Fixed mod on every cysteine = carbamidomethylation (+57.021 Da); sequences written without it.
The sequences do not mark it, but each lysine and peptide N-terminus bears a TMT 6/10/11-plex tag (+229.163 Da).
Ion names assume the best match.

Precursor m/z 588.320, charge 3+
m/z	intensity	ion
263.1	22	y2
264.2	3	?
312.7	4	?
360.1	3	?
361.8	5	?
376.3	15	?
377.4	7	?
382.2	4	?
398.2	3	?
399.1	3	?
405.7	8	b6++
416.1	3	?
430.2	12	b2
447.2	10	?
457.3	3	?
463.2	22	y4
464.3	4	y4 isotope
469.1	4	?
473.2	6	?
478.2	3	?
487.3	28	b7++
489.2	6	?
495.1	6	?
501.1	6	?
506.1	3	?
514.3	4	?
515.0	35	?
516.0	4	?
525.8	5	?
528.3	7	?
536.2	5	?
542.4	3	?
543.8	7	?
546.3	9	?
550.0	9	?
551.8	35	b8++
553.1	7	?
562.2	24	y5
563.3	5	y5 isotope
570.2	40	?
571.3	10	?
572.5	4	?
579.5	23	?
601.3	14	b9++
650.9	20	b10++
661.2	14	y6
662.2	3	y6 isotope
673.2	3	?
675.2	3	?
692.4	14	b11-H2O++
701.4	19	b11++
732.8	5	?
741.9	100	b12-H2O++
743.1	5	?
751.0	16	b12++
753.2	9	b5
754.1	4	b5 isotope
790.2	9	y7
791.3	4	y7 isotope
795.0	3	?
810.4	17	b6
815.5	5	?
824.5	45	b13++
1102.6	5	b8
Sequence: VTPPEGYEVVTVFP
Assignment confidence: very likely
Modified residues: only the fixed ones
Calculated mass: 1761.9392 Da
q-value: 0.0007
Neutral mass: 1761.938 Da
Residues whose order the peaks leave open: V1-T2, P3-E5

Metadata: This sample is of Homo sapiens origin. Sample conditions: material: cells (streptavidin-enriched proximity-labeled proteins); genotype: doxycycline-inducible AT1R-APEX overexpression; extract: biotin-streptavidin enrichment; method: TMT multiplexed labeling, Orbitrap. Peptides were produced with trypsin as the protease. The data were collected using CID fragmentation. Fragment m/z values are accurate only to about 0.5.